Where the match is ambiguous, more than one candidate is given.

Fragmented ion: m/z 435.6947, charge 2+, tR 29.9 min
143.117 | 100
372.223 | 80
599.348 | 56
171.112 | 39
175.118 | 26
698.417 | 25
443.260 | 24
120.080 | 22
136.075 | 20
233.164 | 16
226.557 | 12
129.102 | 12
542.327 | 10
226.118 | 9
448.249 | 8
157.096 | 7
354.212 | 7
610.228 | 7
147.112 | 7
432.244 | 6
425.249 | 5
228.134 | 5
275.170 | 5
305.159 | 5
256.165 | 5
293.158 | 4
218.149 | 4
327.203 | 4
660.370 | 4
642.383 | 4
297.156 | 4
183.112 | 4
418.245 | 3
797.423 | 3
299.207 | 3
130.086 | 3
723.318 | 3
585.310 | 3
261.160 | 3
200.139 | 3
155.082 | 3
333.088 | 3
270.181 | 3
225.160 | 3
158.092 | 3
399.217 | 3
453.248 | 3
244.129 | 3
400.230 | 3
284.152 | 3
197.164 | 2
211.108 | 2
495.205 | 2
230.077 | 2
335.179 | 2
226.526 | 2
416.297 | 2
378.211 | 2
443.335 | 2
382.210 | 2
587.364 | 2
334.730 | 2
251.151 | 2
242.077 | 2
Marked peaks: y1 +K 147.112; y3 +GM 335.179; y4 +C(+57.02) 495.205; y5 +D 610.228; y6 +I 723.318; b2 +FI 261.160; y1-H2O 129.102; y1-NH3 130.086; a2 233.164; Imm-F 120.080
Peptide: FIDC(+57.02)GMK (0.90)
Modifications: carbamidomethylation on C4 | Elemental formula: C37H59N9O11S2 | Theoretical neutral mass: 869.3775 Da | Mass error: -3.1 ppm | Explained intensity: 12% | Bond coverage: 5 of 6 | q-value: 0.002 | Source protein: Amidohydrolase (Ferpe_0319, H9UAB7) | Organism: Fervidobacterium pennivorans

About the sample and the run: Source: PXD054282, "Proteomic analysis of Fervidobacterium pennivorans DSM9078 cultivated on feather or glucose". The sample was taken from Fervidobacterium pennivorans DSM 9078. Recorded for this sample: strain: DSM 9078; genome: CP003260. Digestion of the proteins employed trypsin. The peptides were measured on Orbitrap Exploris 480.